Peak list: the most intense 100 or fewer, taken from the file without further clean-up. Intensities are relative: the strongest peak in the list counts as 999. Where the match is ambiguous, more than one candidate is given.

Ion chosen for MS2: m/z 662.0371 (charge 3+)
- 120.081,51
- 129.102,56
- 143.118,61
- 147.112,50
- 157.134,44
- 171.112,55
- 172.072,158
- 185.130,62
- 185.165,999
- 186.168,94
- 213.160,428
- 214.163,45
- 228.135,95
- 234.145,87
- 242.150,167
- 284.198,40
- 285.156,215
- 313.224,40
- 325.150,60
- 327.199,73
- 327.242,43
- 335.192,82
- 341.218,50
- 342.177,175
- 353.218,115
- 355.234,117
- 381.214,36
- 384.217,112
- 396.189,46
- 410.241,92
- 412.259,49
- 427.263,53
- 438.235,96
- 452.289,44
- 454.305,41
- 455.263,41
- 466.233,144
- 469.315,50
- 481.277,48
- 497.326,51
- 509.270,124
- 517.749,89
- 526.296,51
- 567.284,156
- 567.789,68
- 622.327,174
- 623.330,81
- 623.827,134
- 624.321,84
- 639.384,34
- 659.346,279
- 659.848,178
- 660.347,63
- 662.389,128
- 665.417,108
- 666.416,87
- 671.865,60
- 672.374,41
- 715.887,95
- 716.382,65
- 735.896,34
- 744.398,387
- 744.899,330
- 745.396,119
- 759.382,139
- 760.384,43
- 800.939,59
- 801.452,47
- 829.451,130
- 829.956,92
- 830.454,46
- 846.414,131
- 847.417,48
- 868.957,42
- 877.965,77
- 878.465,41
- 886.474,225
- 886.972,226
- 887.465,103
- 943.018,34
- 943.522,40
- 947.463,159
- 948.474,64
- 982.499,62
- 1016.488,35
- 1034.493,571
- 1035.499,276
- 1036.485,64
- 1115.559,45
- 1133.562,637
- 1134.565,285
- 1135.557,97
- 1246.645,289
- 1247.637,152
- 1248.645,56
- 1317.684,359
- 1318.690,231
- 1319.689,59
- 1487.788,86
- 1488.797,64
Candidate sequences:
#1 VLNGLGIAIVSTSHGVMTSK (confident, 99%)
Modifications: none
Calculated monoisotopic mass: 1983.0823 Da
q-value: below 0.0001
Species: Cellulophaga lytica
Matched peaks: 129.102 y1-H2O, 143.118 internal GL-CO, 147.112 y1, 157.134 internal IA-CO, 171.112 internal GL, 172.072 internal NG, 185.130 internal IA, 185.165 a2, 186.168 a2+i, 213.160 b2, 214.163 b2+i, 228.135 internal LN, 234.145 y2, 242.150 internal GIA, 284.198 internal LGI, 285.156 internal LNG, 327.199 b3, 335.192 y3, 341.218 internal GLGI, 342.177 internal NGLG, 355.234 internal LGIA, 466.233 y4, 517.749 y10(2+), 567.284 y11(2+), 567.789 y11(2+)+i, 622.327 y6, 623.330 y6+i, 623.827 y12(2+), 659.346 y13(2+), 659.848 y13(2+)+i, 660.347 y13(2+)+2i, 715.887 y14(2+), 744.398 y15(2+), 744.899 y15(2+)+i, 745.396 y15(2+)+2i, 759.382 y7, 760.384 y7+i, 800.939 y16(2+), 829.451 y17(2+), 829.956 y17(2+)+i, 830.454 y17(2+)+2i, 846.414 y8, 847.417 y8+i, 877.965 y18-NH3(2+), 878.465 y18-NH3(2+)+i, 886.474 y18(2+), 886.972 y18(2+)+i, 943.018 y19(2+), 943.522 y19(2+)+i, 947.463 y9, 948.474 y9+i, 1016.488 y10-H2O, 1034.493 y10, 1035.499 y10+i, 1115.559 y11-H2O, 1133.562 y11, 1134.565 y11+i, 1246.645 y12, 1317.684 y13, 1318.690 y13+i, 1319.689 y13+2i, 1487.788 y15, 1488.797 y15+i

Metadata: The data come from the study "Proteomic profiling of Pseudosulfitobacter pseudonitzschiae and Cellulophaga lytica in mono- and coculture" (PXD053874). Organisms in this study: Cellulophaga lytica and Pseudosulfitobacter pseudonitzschiae. The sample: material: cells from agar colonies; medium: RMAR agar (1.2% agar). The protease used was trypsin. Tandem mass spectra were obtained on Orbitrap Exploris 480 by means of HCD fragmentation.